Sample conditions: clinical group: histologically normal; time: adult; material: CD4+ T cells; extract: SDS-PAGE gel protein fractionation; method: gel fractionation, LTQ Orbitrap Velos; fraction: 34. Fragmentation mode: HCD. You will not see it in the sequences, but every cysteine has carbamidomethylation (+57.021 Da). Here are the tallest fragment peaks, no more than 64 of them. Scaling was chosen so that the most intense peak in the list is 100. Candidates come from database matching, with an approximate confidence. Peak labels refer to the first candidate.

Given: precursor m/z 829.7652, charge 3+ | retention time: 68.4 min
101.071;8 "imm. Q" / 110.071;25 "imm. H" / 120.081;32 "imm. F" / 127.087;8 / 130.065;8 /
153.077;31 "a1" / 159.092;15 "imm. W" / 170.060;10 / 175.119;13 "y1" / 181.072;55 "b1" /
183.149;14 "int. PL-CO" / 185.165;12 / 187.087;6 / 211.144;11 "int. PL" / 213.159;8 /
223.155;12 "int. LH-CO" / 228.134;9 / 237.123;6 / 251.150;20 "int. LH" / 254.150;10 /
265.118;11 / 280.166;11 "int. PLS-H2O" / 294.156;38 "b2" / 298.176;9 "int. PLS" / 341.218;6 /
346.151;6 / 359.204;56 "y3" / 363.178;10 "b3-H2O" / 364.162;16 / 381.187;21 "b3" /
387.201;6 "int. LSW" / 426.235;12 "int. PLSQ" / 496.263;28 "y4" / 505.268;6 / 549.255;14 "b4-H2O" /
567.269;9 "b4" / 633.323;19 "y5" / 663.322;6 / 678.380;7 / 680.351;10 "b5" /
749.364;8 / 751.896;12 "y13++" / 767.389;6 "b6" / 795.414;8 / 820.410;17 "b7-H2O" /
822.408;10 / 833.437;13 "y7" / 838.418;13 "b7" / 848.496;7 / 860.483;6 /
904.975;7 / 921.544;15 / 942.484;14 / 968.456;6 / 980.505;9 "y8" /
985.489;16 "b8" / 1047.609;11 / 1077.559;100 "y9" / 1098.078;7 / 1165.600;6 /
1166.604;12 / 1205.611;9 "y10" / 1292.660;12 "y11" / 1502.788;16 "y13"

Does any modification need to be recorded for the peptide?
Yes, list carbamylation on the N-terminus.

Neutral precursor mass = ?
The calculation (m/z − 1.00728) × 3 returns 2486.274 Da.

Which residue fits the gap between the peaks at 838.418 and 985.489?
A difference of 147.071 is observed; it matches phenylalanine (F), residue mass 147.068.

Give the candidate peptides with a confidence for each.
{"(+43.01)-HLSWLSAFPLSQPFSLHHPSR": "confident, 99%"}

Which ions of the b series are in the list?
b1, b2, b3, b4, b5, b6, b7 and b8.

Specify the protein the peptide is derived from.
Cell cycle and apoptosis regulator protein 2 (CCAR2, Q8N163), residues 260 to 280.

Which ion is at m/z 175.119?
The ion observed at m/z 175.119 is y1. It represents the last residue (R), charge 1+.